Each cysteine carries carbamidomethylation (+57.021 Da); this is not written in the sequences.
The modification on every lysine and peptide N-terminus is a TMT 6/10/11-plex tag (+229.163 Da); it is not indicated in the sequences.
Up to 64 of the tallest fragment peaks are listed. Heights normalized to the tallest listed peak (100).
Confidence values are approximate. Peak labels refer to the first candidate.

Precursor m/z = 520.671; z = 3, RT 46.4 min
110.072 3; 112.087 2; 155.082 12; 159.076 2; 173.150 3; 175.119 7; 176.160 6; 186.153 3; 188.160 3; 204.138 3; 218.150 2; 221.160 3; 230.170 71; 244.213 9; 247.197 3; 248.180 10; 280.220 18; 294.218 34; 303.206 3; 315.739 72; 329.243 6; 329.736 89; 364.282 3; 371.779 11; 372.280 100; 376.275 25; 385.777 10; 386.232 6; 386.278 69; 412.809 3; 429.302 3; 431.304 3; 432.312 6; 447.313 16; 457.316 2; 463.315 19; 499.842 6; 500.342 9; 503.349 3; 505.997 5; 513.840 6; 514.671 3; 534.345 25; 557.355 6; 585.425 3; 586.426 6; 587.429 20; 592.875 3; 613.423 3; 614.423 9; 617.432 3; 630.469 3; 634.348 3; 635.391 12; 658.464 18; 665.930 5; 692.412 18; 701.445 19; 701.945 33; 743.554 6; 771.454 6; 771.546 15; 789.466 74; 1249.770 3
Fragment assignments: [(376.275, "y1 +K"), (447.313, "y2 +A"), (534.345, "y3 +S"), (635.391, "y4 +T"), (692.412, "y5 +G"), (789.466, "y6 +P"), (587.429, "b1 +K"), (294.218, "b1^2+"), (658.464, "b2 +A"), (329.736, "b2^2+"), (771.546, "b3 +L"), (386.278, "b3^2+"), (463.315, "b5^2+ +PG"), (513.840, "b6^2+ +T"), (557.355, "b7^2+ +S"), (592.875, "b8^2+ +A"), (429.302, "y2-H2O"), (771.454, "y6-H2O"), (386.232, "y6-H2O^2+"), (630.469, "a2"), (743.554, "a3"), (514.671, "prec-H2O^3+"), (155.082, "PG internal"), (159.076, "GT internal"), (230.170, "tag ion")]
Sequence: KALPGTSAK
Confidence: 99%
PTMs: only the fixed ones
Elemental formula: C62[13C]12H129N14[15N]3O18
Monoisotopic mass: 1559.0015 Da
Explained intensity: 58%
Bonds covered: 8 of 8
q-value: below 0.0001
Protein match: E3 SUMO-protein ligase RanBP2 (Ranbp2, Q9ERU9)
Position in protein: 542-550
Species: Mus musculus
Neutral mass: 1558.991 Da
Order not fixed by the main ion series: none

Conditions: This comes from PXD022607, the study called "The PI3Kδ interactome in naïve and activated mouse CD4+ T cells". Taxon: Mus musculus. Sample details: material: CD4+ T cell blasts; extract: streptavidin affinity purification; mixed: p110δ-AviTag vs control pull-down, unstimulated vs TCR-stimulated. Digestion of the proteins employed trypsin. Instrument: Q Exactive Plus, HCD.